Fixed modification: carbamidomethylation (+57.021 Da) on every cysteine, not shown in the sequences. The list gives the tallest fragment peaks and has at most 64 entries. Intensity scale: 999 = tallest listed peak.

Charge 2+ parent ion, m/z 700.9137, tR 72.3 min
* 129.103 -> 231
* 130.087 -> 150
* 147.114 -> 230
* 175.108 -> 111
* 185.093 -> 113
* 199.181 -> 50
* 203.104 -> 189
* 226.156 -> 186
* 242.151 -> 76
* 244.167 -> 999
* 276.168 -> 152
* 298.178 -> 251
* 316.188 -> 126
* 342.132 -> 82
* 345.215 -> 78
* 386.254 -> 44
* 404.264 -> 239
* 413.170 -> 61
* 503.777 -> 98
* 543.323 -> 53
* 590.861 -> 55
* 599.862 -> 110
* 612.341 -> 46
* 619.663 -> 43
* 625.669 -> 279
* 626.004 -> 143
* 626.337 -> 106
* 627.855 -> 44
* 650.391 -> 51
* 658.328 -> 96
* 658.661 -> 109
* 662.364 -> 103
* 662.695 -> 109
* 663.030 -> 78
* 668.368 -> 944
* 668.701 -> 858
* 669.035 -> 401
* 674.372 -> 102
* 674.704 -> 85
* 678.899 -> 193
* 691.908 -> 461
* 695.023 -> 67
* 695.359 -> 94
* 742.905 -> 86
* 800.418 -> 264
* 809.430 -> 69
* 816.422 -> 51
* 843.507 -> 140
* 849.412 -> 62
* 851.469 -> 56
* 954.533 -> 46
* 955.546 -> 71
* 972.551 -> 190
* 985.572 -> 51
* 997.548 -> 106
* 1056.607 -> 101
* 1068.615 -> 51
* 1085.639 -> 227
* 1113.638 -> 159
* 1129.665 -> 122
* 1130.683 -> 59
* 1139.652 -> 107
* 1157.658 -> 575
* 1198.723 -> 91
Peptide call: TTIIEGRITATPK 99%
PTMs: none
Formula: C61H109N17O20
Calculated mass: 1399.8035 Da
Share of listed intensity explained: 48%
From protein: Large ribosomal subunit protein mL66 (MRPS18A, Q9NVS2)
Position in protein: 46-58
Measured neutral mass: 1399.813 Da
Order taken from the database: G6-T9
Fragment assignments:
- 129.103: y1-18
- 130.087: y1-17
- 147.114: y1
- 175.108: a2
- 185.093: b2-18
- 203.104: b2
- 226.156: y2-18
- 244.167: y2
- 298.178: b3-18
- 316.188: b3
- 345.215: y3
- 543.323: y10^2+
- 590.861: y11-18^2+
- 599.862: y11^2+
- 627.855: b12^2+
- 650.391: y12^2+
- 691.908: prec-18^2+
- 843.507: y8
- 954.533: y9-18
- 972.551: y9
- 985.572: b9
- 1056.607: b10
- 1068.615: y10-17
- 1085.639: y10
- 1129.665: a11
- 1139.652: b11-18
- 1157.658: b11
- 1198.723: y11

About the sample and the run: The sample is from Homo sapiens. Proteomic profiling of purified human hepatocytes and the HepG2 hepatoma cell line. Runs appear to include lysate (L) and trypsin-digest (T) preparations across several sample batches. Recorded for this sample: method: Q Exactive, LC-MS/MS. The protease used was trypsin. The fragmentation method was HCD.